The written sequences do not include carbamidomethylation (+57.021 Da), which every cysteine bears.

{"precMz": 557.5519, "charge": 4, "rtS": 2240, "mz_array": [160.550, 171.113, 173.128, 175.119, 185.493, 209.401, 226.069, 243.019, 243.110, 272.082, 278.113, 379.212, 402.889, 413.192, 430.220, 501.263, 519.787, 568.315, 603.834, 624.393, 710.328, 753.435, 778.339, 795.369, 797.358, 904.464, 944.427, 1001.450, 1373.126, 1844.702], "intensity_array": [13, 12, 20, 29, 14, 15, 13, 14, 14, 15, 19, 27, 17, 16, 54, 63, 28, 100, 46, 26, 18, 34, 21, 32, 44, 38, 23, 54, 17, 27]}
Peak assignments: 171.11 is internal-GI, 175.12 is y1+, 278.11 is internal-YN, 379.21 is y10+++, 402.89 is y11+++, 519.79 is y9++, 568.32 is y10++, 603.83 is y11++, 624.39 is y5+, 753.44 is y6+, 778.34 is b6-NH3+, 795.37 is b6+
Possible identities: {"LQEFYNIIAPDGIEAHIKR": 0.90}
Modifications: none | Theoretical neutral mass: 2226.1797 Da | Precursor error: -0.5 ppm | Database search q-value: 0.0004 | Organism: Flavobacterium johnsoniae | Observed mass: 2226.178 Da | Residues the ladder does not order: L1-N6, D11-I13, A15-K18

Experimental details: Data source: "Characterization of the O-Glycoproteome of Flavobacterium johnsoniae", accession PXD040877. The sample originates from Flavobacterium johnsoniae UW101. Sample conditions: strain: UW101; extract: SDS-PAGE gel bands, trypsin digest. Cleavage enzyme: trypsin. The experiment used Orbitrap Fusion Lumos as its mass spectrometer.